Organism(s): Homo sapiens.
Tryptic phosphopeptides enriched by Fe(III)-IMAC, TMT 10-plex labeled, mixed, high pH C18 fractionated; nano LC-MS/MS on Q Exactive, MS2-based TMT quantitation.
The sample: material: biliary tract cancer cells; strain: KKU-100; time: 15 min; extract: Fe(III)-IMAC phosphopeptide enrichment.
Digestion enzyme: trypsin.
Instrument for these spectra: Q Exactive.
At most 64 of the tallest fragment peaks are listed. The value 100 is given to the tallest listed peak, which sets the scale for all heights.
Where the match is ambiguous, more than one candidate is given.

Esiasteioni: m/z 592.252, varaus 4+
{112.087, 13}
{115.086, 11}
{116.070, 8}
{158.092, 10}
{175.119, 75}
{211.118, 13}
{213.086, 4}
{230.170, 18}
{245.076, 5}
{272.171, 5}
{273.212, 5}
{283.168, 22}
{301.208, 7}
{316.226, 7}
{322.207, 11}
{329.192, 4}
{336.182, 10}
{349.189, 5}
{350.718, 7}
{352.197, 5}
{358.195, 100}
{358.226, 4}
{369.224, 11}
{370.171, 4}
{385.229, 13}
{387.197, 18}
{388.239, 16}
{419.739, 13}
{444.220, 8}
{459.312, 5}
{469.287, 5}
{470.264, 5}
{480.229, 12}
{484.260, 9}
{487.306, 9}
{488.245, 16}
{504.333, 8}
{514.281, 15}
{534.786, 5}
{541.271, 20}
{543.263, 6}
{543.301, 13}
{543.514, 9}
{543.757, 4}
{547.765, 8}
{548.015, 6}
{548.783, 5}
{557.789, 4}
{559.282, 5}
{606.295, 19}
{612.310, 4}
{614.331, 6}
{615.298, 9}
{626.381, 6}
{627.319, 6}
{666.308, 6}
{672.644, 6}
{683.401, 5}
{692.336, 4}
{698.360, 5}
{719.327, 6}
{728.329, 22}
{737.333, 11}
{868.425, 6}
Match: (+229.16)-ASVRGS(+79.97)S(+79.97)EEDEDARTPDR
Posterior probability: 0.98
Alternatives: none
Modified residues: a TMT 6/10/11-plex tag on the N-terminus, phosphorylation on S6 and phosphorylation on S7 | Formula: C84[13C]4H147N28[15N]O43P2 | Bond coverage: 10 of 17 | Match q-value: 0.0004 | Species: Homo sapiens | Measured neutral mass: 2364.979 Da | Order not shown by the fragments: S6-D10, E11-D12, A13-R14, P16-D17
Peak identities: 112.087 -> imm(R-NH3) | 158.092 -> y(1)-NH3 | 175.119 -> y(1) | 213.086 -> internal PD | 230.170 -> tag ion | 245.076 -> internal ED | 273.212 -> a(1) | 301.208 -> b(1) | 322.207 -> b(4)++ | 329.192 -> internal ART | 349.189 -> y(6)-H2O++ | 350.718 -> b(5)++ | 358.195 -> y(6)++ | 370.171 -> y(3)-NH3 | 385.229 -> b(6)-H3PO4++ | 387.197 -> y(3) | 388.239 -> b(2) | 444.220 -> internal DART | 459.312 -> a(3) | 480.229 -> y(8)++ | 487.306 -> b(3) | 488.245 -> y(4) | 626.381 -> b(4)-NH3 | 627.319 -> y(5)-NH3 | 683.401 -> b(5)-NH3 | 698.360 -> y(6)-NH3